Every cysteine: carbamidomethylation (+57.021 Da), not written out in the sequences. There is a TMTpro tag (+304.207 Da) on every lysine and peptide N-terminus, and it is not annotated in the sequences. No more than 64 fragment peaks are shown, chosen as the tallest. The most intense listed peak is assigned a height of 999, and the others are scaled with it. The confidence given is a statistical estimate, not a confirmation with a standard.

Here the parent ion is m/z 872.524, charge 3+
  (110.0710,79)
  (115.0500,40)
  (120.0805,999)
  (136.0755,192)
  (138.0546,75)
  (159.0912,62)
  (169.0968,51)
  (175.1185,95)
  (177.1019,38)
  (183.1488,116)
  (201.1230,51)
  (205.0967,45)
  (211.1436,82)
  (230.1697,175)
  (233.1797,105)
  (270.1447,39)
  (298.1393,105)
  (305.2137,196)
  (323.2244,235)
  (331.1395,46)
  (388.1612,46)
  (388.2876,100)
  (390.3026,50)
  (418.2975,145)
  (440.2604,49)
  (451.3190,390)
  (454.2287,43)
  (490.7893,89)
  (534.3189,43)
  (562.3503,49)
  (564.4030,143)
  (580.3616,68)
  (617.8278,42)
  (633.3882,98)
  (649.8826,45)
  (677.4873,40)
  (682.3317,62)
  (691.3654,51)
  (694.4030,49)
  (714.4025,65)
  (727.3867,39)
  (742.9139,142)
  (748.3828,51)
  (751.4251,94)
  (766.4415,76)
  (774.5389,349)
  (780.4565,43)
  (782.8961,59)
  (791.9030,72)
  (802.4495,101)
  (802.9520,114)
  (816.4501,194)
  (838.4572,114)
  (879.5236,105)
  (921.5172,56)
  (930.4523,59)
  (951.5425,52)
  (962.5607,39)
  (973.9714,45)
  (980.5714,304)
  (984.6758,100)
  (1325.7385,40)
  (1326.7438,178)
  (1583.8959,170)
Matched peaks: y1 at 451.3190 | y2 at 564.4030 | y3 at 677.4873 | y4 at 774.5389 | y6 at 984.6758 | b3 at 682.3317 | b6^2+ at 649.8826 | b7^2+ at 714.4025 | b8^2+ at 742.9139 | b9^2+ at 816.4501 | b11^2+ at 921.5172 | imm F at 120.0805 | whole tag at 305.2137
Likeliest peptide: FN[+0.9840]DKLAEGFPLPLLK
Confidence: probable
Chemical formula: C106[13C]21H202N20[15N]6O31
Monoisotopic mass: 2614.5556 Da
Taxon: Homo sapiens
Measured neutral mass: 2614.550 Da

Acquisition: In terms of species, the sample is from Homo sapiens. Enzymatic digestion was performed using trypsin. Instrument: Orbitrap Exploris 480 (fragmentation by HCD).